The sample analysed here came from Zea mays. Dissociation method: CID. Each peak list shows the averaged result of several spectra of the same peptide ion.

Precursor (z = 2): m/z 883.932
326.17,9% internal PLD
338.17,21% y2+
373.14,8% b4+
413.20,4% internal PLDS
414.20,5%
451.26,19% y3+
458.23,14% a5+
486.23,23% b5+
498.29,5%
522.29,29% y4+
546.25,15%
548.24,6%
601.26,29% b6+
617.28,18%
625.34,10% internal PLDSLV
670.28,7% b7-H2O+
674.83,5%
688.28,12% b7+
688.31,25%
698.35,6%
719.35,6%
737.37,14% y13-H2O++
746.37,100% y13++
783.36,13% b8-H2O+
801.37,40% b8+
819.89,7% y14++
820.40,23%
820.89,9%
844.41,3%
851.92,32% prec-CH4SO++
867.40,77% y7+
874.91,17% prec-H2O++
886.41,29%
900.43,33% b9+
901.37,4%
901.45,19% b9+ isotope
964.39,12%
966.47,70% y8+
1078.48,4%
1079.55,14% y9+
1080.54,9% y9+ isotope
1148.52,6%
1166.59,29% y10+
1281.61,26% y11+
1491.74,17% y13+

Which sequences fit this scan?
AGM(ox)PLDSLVC(cam)NAAIYR [99%]

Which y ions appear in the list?
y2, y3, y4, y7, y8, y9, y10, y11, y13 and y14.

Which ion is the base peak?
The peak at m/z 746.37 is the ion y13++, which here means the last 13 residues (PLDSLVCNAAIYR), charge 2+.